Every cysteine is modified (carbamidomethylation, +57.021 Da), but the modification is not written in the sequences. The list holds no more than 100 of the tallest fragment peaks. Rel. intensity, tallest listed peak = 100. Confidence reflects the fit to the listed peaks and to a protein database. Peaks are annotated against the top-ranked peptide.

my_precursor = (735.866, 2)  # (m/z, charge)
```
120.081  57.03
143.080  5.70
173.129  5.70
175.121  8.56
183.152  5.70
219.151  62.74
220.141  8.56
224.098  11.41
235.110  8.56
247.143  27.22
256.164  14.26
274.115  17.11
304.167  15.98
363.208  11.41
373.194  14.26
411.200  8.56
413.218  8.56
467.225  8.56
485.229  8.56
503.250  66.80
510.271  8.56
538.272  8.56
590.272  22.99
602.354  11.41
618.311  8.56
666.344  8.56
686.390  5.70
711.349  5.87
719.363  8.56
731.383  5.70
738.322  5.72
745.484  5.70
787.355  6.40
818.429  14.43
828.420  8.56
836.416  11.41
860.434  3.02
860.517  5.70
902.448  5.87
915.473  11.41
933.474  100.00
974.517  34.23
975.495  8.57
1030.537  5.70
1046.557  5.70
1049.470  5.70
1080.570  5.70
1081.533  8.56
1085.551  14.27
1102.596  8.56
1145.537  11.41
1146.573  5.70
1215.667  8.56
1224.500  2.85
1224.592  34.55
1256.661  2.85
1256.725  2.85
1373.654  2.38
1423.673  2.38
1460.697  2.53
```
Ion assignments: y5 (503.250) | y6 +S (590.272) | y8 +VF (836.416) | y9 +P (933.474) | y12 +GSF (1224.592) | b2 +FV (247.143) | b3 +G (304.167) | b5 +SF (538.272) | y5-H2O (485.229) | y9-H2O (915.473) | b4-H2O (373.194) | a2 (219.151) | a5 (510.271) | internal-SF (235.110) | imm. F (120.081)
Proposed sequence: FVGSFPVFSPSGDK
Chance of being right: 90%
Modifications: none
Cleavages seen: 6 of 13
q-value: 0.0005
From protein: Uncharacterized protein LOC101497096 (LOC101497096, A0A1S3EAD9)
Location: 393-406
Order not shown by the fragments: F1-V2, S4-F5, V7-F8, P10-K14

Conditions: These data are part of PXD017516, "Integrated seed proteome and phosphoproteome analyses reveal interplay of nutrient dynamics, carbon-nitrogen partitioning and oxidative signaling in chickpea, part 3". Taxon: Cicer arietinum. Phosphoproteome study of chickpea seeds across three sequential developmental phases (nutrient synthesis, accumulation and utilization), spanning the photoheterotrophic developing seed to mature and germinating seeds. TiO2-enriched phosphopeptides from each phase were analysed in triplicate. Sample conditions: material: seed; extract: TiO2 phosphopeptide enrichment. Digestion: trypsin. Source instrument: TripleTOF 6600.